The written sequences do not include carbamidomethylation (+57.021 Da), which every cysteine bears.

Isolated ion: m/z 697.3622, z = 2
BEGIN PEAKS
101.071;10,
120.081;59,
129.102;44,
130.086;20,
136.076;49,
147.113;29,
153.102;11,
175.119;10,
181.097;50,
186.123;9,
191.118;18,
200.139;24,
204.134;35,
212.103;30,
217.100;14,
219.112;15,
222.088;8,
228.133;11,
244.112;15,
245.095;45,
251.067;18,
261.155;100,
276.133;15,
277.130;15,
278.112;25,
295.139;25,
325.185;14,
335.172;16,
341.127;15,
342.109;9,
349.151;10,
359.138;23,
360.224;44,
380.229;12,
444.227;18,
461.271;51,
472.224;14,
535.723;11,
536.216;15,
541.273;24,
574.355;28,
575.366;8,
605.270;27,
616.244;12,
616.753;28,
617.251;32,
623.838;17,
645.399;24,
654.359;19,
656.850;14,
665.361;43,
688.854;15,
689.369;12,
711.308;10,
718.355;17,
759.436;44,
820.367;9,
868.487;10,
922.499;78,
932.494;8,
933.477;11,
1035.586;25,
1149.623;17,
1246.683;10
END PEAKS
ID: M[+15.9949]PNIYNALTVGGK, high, 99%
Mods: oxidation on M1 | Molecular formula: C61H100N16O19S | Calculated monoisotopic mass: 1392.7071 Da | Precursor mass error: +1.9 ppm | Intensity explained: 68% | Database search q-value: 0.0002 | Source protein: ATP synthase subunit beta, chloroplastic (atpB, P32978) | Protein positions: 30-42 | Measured neutral mass: 1392.710 Da | Order not shown by the fragments: none
Ions assigned: 129.102 is y1-H2O; 130.086 is y1-NH3; 136.076 is Imm-Y; 147.113 is y1; 181.097 is b2-CH4SO; 186.123 is y2-H2O; 200.139 is NI-CO internal; 204.134 is y2; 212.103 is PN internal; 217.100 is a2; 228.133 is NI internal; 245.095 is b2; 261.155 is y3; 278.112 is YN internal; 295.139 is b3-CH4SO; 325.185 is PNI internal; 341.127 is b3-H2O; 342.109 is b3-NH3; 349.151 is YNA internal; 359.138 is b3; 360.224 is y4; 444.227 is a4; 461.271 is y5; 472.224 is b4; 574.355 is y6; 623.838 is y12²⁺; 645.399 is y7; 665.361 is parent-CH4SO²⁺; 688.854 is parent-NH3²⁺; 759.436 is y8; 820.367 is b7; 922.499 is y9; 1035.586 is y10; 1149.623 is y11; 1246.683 is y12

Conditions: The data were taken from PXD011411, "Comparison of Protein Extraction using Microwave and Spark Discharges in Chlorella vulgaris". The sample was prepared from Chlorella vulgaris. Conditions of this sample: material: whole cells; treatment: spark discharge; extract: pellet; time: directly processed. The protease here was trypsin. Note that the data were acquired on Q Exactive with HCD fragmentation.